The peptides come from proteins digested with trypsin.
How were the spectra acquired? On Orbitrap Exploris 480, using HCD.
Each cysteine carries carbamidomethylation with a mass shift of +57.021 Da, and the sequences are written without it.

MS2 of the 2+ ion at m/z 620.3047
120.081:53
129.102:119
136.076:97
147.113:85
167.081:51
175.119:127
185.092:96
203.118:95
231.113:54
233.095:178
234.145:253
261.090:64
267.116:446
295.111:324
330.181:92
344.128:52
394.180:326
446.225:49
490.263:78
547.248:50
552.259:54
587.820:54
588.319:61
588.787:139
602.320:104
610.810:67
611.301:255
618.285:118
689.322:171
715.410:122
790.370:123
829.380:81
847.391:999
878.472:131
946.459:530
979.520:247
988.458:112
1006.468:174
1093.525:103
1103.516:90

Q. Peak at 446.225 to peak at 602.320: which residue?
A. The peaks are 156.095 apart, matching arginine (R) with residue mass 156.101.

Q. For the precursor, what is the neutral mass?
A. Using (m/z − 1.00728) × 2, the mass is 1238.595 Da.

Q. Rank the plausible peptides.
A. {"EMTYLRPDSK": 0.99}

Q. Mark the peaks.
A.
- y1-18, 129.102
- imm(Y), 136.076
- y1, 147.113
- a2, 233.095
- y2, 234.145
- b2, 261.090
- b3-18, 344.128
- y4, 446.225
- y8^2, 490.263
- b9^2, 547.248
- y5, 602.320
- precursor-18^2, 611.301
- y6, 715.410
- y7, 878.472
- y8, 979.520
- b8-18, 988.458
- b8, 1006.468
- y9-17, 1093.525
Probably co-isolated: M(ox)FVGTAAQEDR (2+, m/z 620.78): y1 175.119, b2 295.111, b3 394.180, y5 618.285, y6 689.322, y7 790.370, y8 847.391, y9 946.459